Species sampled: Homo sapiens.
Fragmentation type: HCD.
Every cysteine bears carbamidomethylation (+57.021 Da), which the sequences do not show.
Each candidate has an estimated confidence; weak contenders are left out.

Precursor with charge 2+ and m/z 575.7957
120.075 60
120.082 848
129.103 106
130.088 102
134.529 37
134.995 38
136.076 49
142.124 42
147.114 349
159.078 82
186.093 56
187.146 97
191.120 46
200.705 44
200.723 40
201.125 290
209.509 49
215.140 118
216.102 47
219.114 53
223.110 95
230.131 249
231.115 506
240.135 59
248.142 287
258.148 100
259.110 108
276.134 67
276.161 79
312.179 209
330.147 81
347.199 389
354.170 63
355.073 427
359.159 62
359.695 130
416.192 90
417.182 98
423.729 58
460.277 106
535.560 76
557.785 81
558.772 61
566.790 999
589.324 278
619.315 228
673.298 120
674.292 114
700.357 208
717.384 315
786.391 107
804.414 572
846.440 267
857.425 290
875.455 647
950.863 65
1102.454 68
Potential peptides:
- QFASQELAEK [toss-up, 50%]
- QFASQEIAEK [toss-up, 50%]
I/L variants: identical fragment masses.
Measured neutral mass: 1149.577 Da
Marked peaks (best match):
120.075 60 ?
120.082 848 Imm-F
129.103 106 y1-18
130.088 102 y1-17
134.529 37 ?
134.995 38 ?
136.076 49 ?
142.124 42 ?
147.114 349 y1
159.078 82 internal AS
186.093 56 ?
187.146 97 ?
191.120 46 internal FA-28
200.705 44 ?
200.723 40 ?
201.125 290 ?
209.509 49 ?
215.140 118 ?
216.102 47 internal SQ
219.114 53 internal FA
223.110 95 ?
230.131 249 ?
231.115 506 ?
240.135 59 ?
248.142 287 a2
258.148 100 y2-18
259.110 108 b2-17
276.134 67 b2
276.161 79 y2
312.179 209 ?
330.147 81 b3-17
347.199 389 y3
354.170 63 ?
355.073 427 ?
359.159 62 ?
359.695 130 ?
416.192 90 b4-18
417.182 98 b4-17
423.729 58 ?
460.277 106 y4
535.560 76 ?
557.785 81 ?
558.772 61 ?
566.790 999 p-18^2
589.324 278 y5
619.315 228 ?
673.298 120 b6-18
674.292 114 b6-17
700.357 208 y6-17
717.384 315 y6
786.391 107 b7-18
804.414 572 y7
846.440 267 ?
857.425 290 b8-18
875.455 647 y8
950.863 65 ?
1102.454 68 ?